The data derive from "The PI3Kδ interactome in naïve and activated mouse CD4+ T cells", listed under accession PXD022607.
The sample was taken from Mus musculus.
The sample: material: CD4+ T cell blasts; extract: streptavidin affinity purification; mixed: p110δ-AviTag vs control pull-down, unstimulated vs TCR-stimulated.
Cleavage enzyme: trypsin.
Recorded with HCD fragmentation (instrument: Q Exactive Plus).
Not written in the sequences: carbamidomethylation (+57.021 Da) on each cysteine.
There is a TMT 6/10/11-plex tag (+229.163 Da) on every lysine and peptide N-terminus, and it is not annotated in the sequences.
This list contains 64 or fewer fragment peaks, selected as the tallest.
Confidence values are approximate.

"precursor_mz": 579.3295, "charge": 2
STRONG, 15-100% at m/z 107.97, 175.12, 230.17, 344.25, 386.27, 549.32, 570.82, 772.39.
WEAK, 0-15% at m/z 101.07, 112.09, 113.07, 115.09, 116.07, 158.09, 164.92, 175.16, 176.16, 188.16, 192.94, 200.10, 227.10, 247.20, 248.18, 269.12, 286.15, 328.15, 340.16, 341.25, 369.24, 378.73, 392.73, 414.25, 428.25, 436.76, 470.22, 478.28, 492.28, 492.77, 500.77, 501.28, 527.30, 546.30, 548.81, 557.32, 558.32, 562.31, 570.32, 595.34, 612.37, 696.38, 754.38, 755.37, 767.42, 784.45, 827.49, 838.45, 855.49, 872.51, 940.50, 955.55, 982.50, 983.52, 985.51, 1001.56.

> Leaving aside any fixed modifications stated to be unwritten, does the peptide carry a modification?
No, there is none to report.

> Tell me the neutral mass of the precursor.
1156.644 Da, obtained as 2 × (m/z − 1.00728).

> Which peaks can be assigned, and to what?
y1 +R 175.12
y5 546.30
y7 +PE 772.39
b1 +R 386.27
b3 +PE 612.37
b5 +TA 784.45
b5^2 392.73
b6 +A 855.49
b6^2 428.25
b7^2 +Q 492.28
y1-NH3 158.09
y2-NH3 286.15
y7-H2O 754.38
y7-NH3 755.37
b3-NH3 595.34
b4-NH3 696.38
b5-NH3 767.42
b6-NH3 838.45
a6 827.49
precursor-H2O^2 570.32
precursor-NH3^2 570.82
internal AQ 200.10
internal PE 227.10
internal PET 328.15
internal PETAA 470.22
Imm-Q 101.07
Imm-R-NH3 112.09
whole tag 230.17
b7^2 13C 492.77

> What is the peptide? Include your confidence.
RPETAAQR
Match confidence: 95%